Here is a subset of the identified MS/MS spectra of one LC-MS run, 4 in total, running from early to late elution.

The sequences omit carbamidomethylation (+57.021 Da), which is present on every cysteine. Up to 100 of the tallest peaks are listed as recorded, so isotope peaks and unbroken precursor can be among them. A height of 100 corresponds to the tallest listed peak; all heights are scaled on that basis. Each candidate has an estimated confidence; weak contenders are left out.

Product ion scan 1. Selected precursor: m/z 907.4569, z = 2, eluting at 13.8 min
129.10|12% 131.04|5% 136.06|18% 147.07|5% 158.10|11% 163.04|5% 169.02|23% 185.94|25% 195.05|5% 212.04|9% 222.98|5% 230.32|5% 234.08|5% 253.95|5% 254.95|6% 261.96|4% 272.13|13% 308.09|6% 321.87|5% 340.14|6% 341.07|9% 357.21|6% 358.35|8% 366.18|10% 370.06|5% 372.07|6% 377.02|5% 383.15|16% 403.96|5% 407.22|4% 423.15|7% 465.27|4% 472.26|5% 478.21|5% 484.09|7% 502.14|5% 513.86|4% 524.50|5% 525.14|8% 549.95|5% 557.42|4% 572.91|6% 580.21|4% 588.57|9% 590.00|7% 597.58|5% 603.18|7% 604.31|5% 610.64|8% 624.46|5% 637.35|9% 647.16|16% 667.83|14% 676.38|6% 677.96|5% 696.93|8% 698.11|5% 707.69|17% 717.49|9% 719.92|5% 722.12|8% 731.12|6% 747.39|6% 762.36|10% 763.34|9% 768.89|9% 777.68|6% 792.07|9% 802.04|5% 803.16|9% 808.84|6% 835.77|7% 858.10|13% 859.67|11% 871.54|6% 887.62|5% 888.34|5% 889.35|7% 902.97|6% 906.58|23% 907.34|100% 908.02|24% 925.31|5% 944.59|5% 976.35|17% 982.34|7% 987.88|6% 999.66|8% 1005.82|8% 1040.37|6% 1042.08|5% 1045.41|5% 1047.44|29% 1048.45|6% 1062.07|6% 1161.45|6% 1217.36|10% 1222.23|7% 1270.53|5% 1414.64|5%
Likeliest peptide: NASQPVGIASQNPSQTSK
How sure: 99%
Matched intensity: 24%; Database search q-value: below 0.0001; Species: Drosophila melanogaster
Ions assigned: [(129.10, "y1-H2O"), (147.07, "y1"), (158.10, "a2"), (169.02, "b2-NH3"), (185.94, "b2"), (234.08, "y2"), (254.95, "b3-H2O"), (383.15, "b4-H2O"), (580.21, "b6-NH3"), (647.16, "y6"), (707.69, "y14^2"), (889.35, "y8"), (925.31, "b10"), (976.35, "y9"), (1047.44, "y10"), (1048.45, "y10 M+1"), (1217.36, "y12")]

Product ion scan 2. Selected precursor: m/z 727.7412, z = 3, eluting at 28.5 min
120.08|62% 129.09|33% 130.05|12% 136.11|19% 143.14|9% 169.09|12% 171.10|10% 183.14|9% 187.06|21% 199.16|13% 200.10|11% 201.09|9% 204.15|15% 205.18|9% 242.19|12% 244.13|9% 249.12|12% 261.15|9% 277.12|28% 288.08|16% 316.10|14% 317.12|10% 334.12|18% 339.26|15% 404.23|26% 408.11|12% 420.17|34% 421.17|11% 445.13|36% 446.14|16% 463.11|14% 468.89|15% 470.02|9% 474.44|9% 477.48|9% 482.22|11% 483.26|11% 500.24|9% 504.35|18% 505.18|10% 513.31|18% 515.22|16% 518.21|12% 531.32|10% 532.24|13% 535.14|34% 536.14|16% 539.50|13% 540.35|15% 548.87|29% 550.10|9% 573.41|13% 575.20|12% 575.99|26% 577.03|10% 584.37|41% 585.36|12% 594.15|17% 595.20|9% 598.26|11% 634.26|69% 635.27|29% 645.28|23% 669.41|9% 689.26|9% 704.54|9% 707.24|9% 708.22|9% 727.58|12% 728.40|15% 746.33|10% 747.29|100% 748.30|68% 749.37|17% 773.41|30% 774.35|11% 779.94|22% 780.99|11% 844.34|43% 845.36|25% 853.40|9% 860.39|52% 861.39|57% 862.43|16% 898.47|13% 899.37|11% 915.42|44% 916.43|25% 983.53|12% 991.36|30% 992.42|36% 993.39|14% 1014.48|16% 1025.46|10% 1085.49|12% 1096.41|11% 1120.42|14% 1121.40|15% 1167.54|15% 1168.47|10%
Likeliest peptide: KPLPMSAQTAAAVAAQLQSLGK
How sure: 99%
Matched intensity: 30%; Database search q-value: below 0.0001; Species: Drosophila melanogaster
Ions assigned: [(129.09, "y1-H2O"), (187.06, "y2-NH3"), (204.15, "y2"), (317.12, "y3"), (404.23, "y4"), (513.31, "b10^2"), (515.22, "y5-NH3"), (532.24, "y5"), (548.87, "b11^2"), (584.37, "b12^2"), (634.26, "b13^2"), (645.28, "y6"), (669.41, "b14^2"), (773.41, "y7"), (774.35, "y7 M+1"), (844.34, "y8"), (845.36, "y8 M+1"), (853.40, "b8"), (915.42, "y9"), (916.43, "y9 M+1"), (1014.48, "y10"), (1025.46, "b10"), (1085.49, "y11"), (1096.41, "b11"), (1167.54, "b12"), (1168.47, "b12 M+1")]

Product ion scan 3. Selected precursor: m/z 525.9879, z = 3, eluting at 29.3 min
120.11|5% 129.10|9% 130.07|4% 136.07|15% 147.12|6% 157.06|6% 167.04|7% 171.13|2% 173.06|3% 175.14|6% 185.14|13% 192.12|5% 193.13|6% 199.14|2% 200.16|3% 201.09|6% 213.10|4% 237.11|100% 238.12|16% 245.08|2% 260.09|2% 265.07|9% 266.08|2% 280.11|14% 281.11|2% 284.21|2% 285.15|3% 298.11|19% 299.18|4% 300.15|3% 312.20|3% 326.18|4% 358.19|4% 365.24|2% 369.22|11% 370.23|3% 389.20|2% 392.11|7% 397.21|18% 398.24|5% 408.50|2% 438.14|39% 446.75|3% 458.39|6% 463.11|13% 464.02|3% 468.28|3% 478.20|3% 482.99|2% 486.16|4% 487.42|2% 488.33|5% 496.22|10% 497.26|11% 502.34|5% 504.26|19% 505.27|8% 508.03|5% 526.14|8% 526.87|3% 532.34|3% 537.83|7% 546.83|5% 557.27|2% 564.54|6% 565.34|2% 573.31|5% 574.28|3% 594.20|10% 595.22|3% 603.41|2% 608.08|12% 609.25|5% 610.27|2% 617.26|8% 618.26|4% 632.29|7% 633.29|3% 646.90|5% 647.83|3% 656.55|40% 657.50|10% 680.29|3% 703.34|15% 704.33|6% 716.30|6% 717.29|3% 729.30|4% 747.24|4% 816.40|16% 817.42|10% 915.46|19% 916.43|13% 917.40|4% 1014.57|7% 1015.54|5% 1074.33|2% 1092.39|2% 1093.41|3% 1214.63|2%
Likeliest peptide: TYPSLVVLAKPFLK
How sure: 99%
Matched intensity: 47%; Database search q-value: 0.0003; Species: Drosophila melanogaster
Ions assigned: [(129.10, "y1-H2O"), (136.07, "imm Y"), (147.12, "y1"), (237.11, "a2"), (260.09, "y2"), (265.07, "b2"), (389.20, "y3-H2O"), (438.14, "y12^3"), (504.26, "y4"), (505.27, "y4 M+1"), (608.08, "y11^2"), (632.29, "y5"), (656.55, "y12^2"), (703.34, "y6"), (704.33, "y6 M+1"), (816.40, "y7"), (817.42, "y7 M+1"), (915.46, "y8"), (916.43, "y8 M+1"), (1014.57, "y9"), (1015.54, "y9 M+1"), (1214.63, "y11")]

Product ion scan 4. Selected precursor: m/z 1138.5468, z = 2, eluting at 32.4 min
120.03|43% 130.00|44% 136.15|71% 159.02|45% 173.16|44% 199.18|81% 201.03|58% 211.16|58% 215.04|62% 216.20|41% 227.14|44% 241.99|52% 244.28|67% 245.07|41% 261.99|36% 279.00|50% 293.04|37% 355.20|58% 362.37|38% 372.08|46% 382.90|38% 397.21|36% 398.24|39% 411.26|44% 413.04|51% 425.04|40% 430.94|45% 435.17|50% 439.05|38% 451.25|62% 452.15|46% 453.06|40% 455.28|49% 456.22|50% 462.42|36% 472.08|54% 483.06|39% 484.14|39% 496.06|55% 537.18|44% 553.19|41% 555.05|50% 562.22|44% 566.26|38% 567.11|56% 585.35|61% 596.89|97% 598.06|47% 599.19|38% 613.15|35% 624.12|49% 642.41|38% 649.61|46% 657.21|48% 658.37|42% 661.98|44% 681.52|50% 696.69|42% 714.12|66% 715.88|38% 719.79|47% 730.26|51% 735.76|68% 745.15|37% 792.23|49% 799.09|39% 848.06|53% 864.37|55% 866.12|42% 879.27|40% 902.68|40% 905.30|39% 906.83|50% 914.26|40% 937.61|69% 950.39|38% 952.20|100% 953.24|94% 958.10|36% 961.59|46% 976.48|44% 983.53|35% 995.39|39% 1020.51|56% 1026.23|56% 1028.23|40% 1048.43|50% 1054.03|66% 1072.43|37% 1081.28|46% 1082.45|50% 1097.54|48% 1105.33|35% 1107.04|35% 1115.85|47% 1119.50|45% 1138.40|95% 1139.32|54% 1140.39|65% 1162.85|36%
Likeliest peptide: TLIQELVNANVEPEEFCDR
How sure: 90%
Matched intensity: 7%; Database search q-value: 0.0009; Species: Drosophila melanogaster
Ions assigned: [(120.03, "imm F"), (215.04, "b2"), (456.22, "b4"), (585.35, "b5"), (952.20, "y7"), (1081.28, "y8")]

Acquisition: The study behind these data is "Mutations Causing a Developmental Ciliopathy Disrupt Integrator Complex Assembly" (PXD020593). Species in the dataset: Drosophila melanogaster and Homo sapiens. Sample conditions: strain: S2. Enzyme used for proteolysis: trypsin. Instrument | Orbitrap Fusion. Fragment tolerance: 0.5 m/z.